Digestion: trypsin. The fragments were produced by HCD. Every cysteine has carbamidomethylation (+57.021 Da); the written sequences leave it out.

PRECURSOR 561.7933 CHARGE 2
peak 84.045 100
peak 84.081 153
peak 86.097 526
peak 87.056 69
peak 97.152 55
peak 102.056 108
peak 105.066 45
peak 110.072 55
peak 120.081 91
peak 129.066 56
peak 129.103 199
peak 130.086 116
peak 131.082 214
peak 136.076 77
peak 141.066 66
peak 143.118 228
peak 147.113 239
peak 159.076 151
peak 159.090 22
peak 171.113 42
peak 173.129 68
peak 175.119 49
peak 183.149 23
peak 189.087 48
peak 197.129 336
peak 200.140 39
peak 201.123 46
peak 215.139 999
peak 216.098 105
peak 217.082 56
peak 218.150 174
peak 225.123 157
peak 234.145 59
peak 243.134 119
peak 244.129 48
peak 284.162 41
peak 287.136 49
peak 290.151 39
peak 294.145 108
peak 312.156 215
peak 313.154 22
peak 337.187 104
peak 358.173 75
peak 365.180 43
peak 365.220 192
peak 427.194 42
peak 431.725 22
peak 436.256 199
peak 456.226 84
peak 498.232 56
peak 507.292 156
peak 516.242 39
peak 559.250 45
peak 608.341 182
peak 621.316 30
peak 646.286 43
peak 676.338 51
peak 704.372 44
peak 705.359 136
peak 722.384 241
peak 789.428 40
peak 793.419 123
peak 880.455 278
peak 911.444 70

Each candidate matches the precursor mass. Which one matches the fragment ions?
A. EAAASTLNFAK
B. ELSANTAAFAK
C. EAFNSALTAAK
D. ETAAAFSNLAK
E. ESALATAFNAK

ELSANTAAFAK, labeled B. b and y ions matched to peaks: 3 for A, 10 for B, 2 for C, 2 for D and 4 for E.

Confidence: 99%
Peak annotations: 215.139: a2, 86.097: immonium L/I, 880.455: y9, 722.384: y7, 147.113: y1, 312.156: b3-18, 131.082: SA-28 internal, 436.256: y4, 129.103: y1-18, 365.220: y3, 608.341: y6, 218.150: y2, 225.123: b2-18, 507.292: y5, 84.081: immonium K-17, 159.076: SA internal, 705.359: y7-17, 793.419: y8, 243.134: b2, 130.086: y1-17, 102.056: a1, 216.098: NT internal, 84.045: immonium E-18, 120.081: immonium F, 358.173: ANTA internal, 87.056: immonium N, 141.066: SA-18 internal, 287.136: ANT internal, 244.129: TAA internal, 201.123: y2-17, 704.372: y7-18, 290.151: AAF internal, 200.140: y2-18, 431.725: y9-18^2